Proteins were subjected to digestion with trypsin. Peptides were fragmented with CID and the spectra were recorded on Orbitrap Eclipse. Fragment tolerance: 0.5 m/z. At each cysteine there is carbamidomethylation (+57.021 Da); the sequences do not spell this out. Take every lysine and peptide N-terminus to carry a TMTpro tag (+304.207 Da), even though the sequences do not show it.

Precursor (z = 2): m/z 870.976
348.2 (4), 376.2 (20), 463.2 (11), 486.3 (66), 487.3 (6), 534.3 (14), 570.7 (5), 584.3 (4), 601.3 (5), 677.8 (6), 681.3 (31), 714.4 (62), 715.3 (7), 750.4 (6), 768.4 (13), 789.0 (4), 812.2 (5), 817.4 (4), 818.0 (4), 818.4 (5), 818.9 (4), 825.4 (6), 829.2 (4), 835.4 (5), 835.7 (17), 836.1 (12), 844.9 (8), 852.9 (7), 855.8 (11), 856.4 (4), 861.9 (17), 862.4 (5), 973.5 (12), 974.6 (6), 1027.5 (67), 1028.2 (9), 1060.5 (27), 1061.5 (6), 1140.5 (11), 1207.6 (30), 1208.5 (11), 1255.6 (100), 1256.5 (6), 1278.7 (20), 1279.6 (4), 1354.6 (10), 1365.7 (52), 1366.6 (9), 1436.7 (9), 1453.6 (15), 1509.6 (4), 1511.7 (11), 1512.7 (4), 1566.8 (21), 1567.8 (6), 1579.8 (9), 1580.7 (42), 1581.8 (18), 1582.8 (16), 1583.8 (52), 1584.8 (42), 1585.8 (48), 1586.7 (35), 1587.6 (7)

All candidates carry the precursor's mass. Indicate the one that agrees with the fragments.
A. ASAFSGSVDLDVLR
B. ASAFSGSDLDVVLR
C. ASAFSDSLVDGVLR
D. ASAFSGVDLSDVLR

The answer is B.

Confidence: confident
Fragment ions: a1 = 348.2 | b1 = 376.2 | b2 = 463.2 | y4 = 486.3 | b3 = 534.3 | y5-17 = 584.3 | y5 = 601.3 | b4 = 681.3 | y6 = 714.4 | y6 isotope = 715.3 | b5-18 = 750.4 | b5 = 768.4 | b6 = 825.4 | precursor-18^2+ = 861.9 | y9 = 973.5 | y9 isotope = 974.6 | b8 = 1027.5 | y10 = 1060.5 | y10 isotope = 1061.5 | b9 = 1140.5 | y11 = 1207.6 | y11 isotope = 1208.5 | b10 = 1255.6 | b10 isotope = 1256.5 | y12 = 1278.7 | y12 isotope = 1279.6 | b11 = 1354.6 | y13 = 1365.7 | y13 isotope = 1366.6 | b12 = 1453.6 | b13 = 1566.8 | b13 isotope = 1567.8